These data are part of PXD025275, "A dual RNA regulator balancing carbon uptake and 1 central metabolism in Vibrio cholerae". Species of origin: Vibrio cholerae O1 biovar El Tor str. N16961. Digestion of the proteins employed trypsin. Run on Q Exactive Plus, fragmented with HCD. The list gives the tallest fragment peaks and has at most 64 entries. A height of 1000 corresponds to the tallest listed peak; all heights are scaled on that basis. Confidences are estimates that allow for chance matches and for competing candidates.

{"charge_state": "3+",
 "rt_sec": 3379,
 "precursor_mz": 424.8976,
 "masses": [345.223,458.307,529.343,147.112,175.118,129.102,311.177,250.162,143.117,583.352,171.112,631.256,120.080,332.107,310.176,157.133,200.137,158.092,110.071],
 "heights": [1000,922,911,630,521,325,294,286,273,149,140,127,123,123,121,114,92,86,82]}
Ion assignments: y1 at 175.118 | y3 at 345.223 | y4 at 458.307 | y5 at 529.343 | b2 at 171.112 | b6 at 631.256 | y1-NH3 at 158.092 | a2 at 143.117 | SED internal at 332.107
Plausible peptides:
1. VASEDELAIGLR, probability 0.99
Molecular formula: C54H93N15O20
Error: -0.9 ppm
Source protein: Outer membrane protein U (ompU, P0C6Q6)
Position in protein: 327-338
Organism: Vibrio cholerae
Observed mass: 1271.671 Da
Stretches of unproven order: V1-A2, S3-E6, G10-L11